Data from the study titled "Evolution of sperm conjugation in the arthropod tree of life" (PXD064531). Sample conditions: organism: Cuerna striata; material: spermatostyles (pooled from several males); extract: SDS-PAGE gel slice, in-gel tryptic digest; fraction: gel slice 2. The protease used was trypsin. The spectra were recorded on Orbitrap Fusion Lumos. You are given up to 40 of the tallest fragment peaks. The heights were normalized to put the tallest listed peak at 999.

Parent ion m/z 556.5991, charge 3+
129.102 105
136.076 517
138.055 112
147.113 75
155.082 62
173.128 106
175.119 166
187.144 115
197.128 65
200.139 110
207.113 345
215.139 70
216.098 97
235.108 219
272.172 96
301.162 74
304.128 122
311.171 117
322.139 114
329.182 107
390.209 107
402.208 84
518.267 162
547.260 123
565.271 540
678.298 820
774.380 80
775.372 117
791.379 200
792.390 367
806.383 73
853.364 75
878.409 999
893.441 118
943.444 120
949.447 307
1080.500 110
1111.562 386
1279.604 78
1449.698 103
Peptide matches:
  AM(ox)GIAQHHDAVSGTEK 90%
Theoretical neutral mass: 1666.7733 Da; Precursor error: +1.3 ppm; Intensity explained: 9%; Cleavages seen: 6 of 15; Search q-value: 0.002; Protein: Glycoside hydrolase family 38 central domain-containing protein (g.41821, A0A1B6ERN5); Position in protein: 143-158; Neutral mass: 1666.775 Da
Peak labels: y9+ at 943.444; y10+ at 1080.500; y1-H2O+ at 129.102; y14+ at 1449.698; y12+ at 1279.604; y1+ at 147.113; y8+ at 806.383; b2-CH4SO+ at 155.082
Looks chimeric with: YASIC(cam)QSQR [z=2] - y1+ at 175.119; b2+ at 235.108; b3+ at 322.139; y3+ at 390.209; y4+ at 518.267; y5+ at 678.298; y6+ at 791.379; y7+ at 878.409; y8+ at 949.447